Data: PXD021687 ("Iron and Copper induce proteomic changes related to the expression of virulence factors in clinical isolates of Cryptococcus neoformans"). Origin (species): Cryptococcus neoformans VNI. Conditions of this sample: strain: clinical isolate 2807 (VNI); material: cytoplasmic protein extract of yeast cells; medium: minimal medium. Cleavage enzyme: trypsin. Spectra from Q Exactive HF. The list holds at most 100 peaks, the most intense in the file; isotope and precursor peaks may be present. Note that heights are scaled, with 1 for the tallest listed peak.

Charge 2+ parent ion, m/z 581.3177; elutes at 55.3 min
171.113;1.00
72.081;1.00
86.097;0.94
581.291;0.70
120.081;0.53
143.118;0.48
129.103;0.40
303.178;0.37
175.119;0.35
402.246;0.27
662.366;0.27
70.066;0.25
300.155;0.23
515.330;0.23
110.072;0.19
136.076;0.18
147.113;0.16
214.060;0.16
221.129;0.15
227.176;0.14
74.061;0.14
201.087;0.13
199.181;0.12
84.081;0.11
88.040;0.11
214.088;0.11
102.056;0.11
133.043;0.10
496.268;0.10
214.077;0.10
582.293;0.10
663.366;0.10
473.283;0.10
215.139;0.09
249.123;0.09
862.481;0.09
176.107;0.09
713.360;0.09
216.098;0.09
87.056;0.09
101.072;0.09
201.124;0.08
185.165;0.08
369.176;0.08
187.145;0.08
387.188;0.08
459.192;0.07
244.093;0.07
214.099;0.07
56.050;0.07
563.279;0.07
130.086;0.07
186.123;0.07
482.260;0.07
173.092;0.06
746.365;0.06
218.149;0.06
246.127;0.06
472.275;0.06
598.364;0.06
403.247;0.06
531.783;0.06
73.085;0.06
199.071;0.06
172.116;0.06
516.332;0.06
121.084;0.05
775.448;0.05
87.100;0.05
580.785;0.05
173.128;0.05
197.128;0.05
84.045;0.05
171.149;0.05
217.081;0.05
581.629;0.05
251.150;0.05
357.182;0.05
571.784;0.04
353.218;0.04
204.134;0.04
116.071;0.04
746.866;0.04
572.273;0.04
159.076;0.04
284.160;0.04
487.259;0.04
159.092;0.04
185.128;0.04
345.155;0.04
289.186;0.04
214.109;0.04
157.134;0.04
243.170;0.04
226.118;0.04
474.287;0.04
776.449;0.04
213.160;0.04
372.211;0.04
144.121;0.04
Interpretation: VAESIM(ox)LVQR
ID confidence: 99%
Other candidates: none
PTMs: oxidation on M6 | Formula: C49H88N14O16S | Calculated monoisotopic mass: 1160.6223 Da | Error: -1.3 ppm | Intensity explained: 54% | Protein: assimilatory sulfite reductase (NADPH) (CNAG_05070, J9VNZ3) | Location: 1077-1086 | Precursor neutral mass: 1160.621 Da
Peak identities: 171.11: b_2, 72.08: Imm-V, 86.10: Imm-L/I, 143.12: a_2, 303.18: y_2, 175.12: y_1, 402.25: y_3, 662.37: y_5, 300.16: b_3, 515.33: y_4, 201.09: int(AE), 102.06: Imm-E, 496.27: y_8²⁺, 663.37: y_5+i, 473.28: int(IM(ox)LV), 862.48: y_7, 101.07: Imm-Q, 201.12: int(SI), 185.17: int(LV-CO), 369.18: b_4-H2O, 387.19: b_4, 482.26: b_5-H2O, 173.09: int(AE-CO), 598.36: y_5-CH4SO, 403.25: y_3+i, 531.78: y_9²⁺, 73.09: Imm-V+i, 199.07: int(ES-H2O), 172.12: b_2+i, 516.33: y_4+i, 775.45: y_6, 87.10: Imm-L/I+i, 173.13: int(SI-CO), 84.05: Imm-E-H2O, 217.08: int(ES), 487.26: y_8-H2O²⁺, 474.29: int(IM(ox)LV)+i, 776.45: y_6+i, 213.16: int(LV), 144.12: a_2+i